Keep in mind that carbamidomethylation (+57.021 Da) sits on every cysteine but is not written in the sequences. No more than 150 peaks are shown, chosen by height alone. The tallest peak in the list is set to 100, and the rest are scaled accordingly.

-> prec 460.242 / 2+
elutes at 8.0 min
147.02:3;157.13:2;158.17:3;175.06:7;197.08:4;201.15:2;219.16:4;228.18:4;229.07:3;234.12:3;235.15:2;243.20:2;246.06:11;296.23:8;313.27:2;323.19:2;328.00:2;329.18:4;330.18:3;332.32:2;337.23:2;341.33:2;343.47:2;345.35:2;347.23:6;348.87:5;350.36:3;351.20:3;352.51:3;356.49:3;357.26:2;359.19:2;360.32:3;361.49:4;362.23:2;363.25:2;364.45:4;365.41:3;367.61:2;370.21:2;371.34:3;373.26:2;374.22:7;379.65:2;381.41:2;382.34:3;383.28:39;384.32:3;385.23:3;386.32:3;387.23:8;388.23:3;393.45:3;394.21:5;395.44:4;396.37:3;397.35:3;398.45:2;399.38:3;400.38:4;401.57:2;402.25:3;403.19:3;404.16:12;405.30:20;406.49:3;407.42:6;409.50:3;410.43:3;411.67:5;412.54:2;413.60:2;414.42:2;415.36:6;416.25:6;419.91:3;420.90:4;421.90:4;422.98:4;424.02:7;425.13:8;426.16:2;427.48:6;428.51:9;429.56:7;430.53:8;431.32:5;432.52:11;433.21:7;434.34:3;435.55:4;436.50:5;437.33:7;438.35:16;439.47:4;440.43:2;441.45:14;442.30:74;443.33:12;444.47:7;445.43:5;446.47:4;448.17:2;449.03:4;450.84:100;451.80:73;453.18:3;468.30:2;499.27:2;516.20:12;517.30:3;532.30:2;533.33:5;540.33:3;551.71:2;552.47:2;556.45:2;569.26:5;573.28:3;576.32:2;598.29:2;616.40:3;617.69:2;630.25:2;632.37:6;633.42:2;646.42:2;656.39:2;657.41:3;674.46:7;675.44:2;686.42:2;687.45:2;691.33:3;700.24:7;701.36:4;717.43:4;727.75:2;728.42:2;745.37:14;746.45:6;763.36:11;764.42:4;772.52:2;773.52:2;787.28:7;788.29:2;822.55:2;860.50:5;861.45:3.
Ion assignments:
* 175.06 = y1 +R
* 246.06 = y2 +A
* 347.23 = y3 +T
* 404.16 = y4 +G
* 632.37 = y6 +VE
* 763.36 = y7 +M
* 387.23 = b3 +RMV
* 516.20 = b4 +E
* 573.28 = b5 +G
* 745.37 = b7 +TA
* 370.21 = b3-NH3
* 359.19 = a3
* 450.84 = p-H2O^2
* 388.23 = b3 iso1
* 517.30 = b4 iso1
* 633.42 = y6 iso1
* 746.45 = b7 iso1
* 764.42 = y7 iso1
Putative peptide: RMVEGTAR
Match probability: 0.99
Alternative assignments: -
Modifications: none; Molecular formula: C36H66N14O12S; Calculated monoisotopic mass: 918.4705 Da; Share of listed intensity explained: 24%; Cleavages seen: 7 of 7; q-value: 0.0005; Protein match: Large ribosomal subunit protein uL11 (rplK, Q06796); Taxon: Bacillus subtilis; Peptide ends: one end was not made by the enzyme; Residues whose order the peaks leave open: none

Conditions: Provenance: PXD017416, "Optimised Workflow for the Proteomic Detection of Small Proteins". Material from Bacillus subtilis subsp. subtilis str. 168 was analysed. Proteins were proteolysed with trypsin. Precursors were fragmented using CID. Fragment tolerance: 0.5 m/z.